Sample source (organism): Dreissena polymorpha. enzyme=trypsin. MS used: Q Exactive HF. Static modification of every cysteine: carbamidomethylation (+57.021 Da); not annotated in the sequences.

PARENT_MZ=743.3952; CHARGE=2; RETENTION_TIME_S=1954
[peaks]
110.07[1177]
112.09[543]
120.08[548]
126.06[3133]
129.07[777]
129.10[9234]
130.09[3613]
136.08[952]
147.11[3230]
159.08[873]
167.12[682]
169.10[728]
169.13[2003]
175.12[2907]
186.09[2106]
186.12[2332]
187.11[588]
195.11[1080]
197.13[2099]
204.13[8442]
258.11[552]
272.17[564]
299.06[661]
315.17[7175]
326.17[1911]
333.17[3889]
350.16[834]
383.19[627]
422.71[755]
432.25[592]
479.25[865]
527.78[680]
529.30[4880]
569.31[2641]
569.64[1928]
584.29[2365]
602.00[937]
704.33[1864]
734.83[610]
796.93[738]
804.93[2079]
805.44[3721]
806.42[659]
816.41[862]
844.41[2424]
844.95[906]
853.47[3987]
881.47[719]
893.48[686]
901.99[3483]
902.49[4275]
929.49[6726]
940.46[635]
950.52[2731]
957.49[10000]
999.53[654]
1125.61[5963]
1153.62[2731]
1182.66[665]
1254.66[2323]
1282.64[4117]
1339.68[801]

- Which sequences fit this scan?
  #1 ANNQRPYLPVEGK, probability 99%

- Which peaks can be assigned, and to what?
  957.49 (b8) | 129.10 (y1-H2O) | 204.13 (y2) | 315.17 (y3-H2O) | 929.49 (a8) | 1125.61 (a10) | 529.30 (y5) | 902.49 (y8) | 1282.64 (b11) | 333.17 (y3) | 805.44 (y7) | 130.09 (y1-NH3) | 147.11 (y1) | 1153.62 (b10) | 844.41 (b7) | 584.29 (b5) | 186.12 (y2-H2O) | 1254.66 (a11) | 186.09 (b2) | 197.13 (PV internal) | 169.13 (PV-CO internal) | 326.17 (PVE internal) | 136.08 (imm. Y) | 479.25 (b8 2+) | 816.41 (a7) | 1339.68 (b12) | 422.71 (b7 2+) | 527.78 (b9 2+) | 940.46 (b8-NH3) | 383.19 (PVEG internal) | 432.25 (y4) | 187.11 (y2-NH3) | 112.09 (imm. R-NH3)

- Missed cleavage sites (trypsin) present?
  The peptide contains none.

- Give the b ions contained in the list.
  b2, b5, b7, b8, b9, b10, b11 and b12.